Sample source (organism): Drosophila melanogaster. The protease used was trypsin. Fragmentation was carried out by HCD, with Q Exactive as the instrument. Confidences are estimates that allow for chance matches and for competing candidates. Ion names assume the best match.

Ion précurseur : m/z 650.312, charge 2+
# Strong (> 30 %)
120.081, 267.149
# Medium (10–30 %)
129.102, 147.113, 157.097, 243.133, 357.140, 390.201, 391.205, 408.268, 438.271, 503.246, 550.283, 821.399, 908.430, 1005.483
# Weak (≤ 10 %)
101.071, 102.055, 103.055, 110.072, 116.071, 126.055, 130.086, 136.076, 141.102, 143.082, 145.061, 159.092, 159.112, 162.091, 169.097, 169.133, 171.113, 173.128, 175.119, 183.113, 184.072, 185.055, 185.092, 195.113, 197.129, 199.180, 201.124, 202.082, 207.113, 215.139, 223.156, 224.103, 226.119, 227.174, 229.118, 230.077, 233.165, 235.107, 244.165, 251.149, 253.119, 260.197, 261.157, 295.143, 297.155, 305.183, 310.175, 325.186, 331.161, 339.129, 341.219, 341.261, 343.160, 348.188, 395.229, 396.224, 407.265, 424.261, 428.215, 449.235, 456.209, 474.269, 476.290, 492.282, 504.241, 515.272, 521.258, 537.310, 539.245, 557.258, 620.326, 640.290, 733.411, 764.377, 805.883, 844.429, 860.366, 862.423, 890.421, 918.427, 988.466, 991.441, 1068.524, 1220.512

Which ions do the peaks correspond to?
mz,ion
147.113,y1
261.157,y2
348.188,y3
449.235,y4
550.283,y5
764.377,y7
821.399,y8
908.430,y9
1005.483,y10
503.246,y10(2+)
295.143,b2
129.102,y1-18
130.086,y1-17
331.161,y3-17
890.421,y9-18
988.466,y10-17
267.149,a2
145.061,internal SG
157.097,internal PS-28
173.128,internal VT-28
183.113,internal VT-18
184.072,internal SN-18
185.092,internal PS
201.124,internal VT
202.082,internal SN
357.140,internal PSGD
456.209,internal PSGDV
557.258,internal PSGDVT
120.081,imm F

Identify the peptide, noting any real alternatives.
FFPSGDVTTSNK (99%)

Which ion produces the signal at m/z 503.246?
The peak at m/z 503.246 belongs to y10(2+), i.e. the last 10 residues (PSGDVTTSNK), charge 2+.

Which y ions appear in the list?
y1, y2, y3, y4, y5, y7, y8, y9 and y10.